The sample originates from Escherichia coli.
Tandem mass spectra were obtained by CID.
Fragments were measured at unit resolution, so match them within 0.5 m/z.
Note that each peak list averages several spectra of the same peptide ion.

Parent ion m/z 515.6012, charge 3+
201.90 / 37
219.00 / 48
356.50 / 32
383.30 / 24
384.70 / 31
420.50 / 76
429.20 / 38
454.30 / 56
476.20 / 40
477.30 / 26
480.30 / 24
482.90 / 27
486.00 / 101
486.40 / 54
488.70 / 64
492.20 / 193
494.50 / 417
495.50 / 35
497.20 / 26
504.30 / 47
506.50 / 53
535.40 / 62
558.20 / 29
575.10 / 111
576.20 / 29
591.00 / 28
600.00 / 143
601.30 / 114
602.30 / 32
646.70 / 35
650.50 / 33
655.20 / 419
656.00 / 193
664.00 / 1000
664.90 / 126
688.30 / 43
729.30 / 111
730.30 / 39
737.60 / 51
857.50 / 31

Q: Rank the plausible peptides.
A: AM(+15.99)QEVLQQFAHVK, very high, 99%

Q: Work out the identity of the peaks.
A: 664.00 [y11++], 655.20 [y11-H2O++ or y11-NH3++], 492.20 [y12+++], 600.00 [y10++], 601.30 [y5], 729.30 [y6], 575.10 [b5], 486.00 [y8++], 535.40 [y9++], 454.30 [y4], 737.60 [y12++], 219.00 [b2], 688.30 [b6], 476.20 [b4], 730.30 [y6 M+1], 429.20 [y7++], 650.50 [b11++], 602.30 [y5 M+1], 857.50 [y7], 576.20 [b5 M+1], 558.20 [b5-NH3], 383.30 [y3]

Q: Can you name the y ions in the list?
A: y3, y4, y5, y6, y7, y8, y9, y10, y11 and y12.

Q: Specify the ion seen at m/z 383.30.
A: The peak at m/z 383.30 comes from y3, that is, the last 3 residues (HVK), charge 1+.

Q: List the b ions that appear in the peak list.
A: b2, b4, b5, b6 and b11.

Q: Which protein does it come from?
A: 2-oxoglutarate dehydrogenase E1 component (sucA, P0AFG3), residues 855 to 867.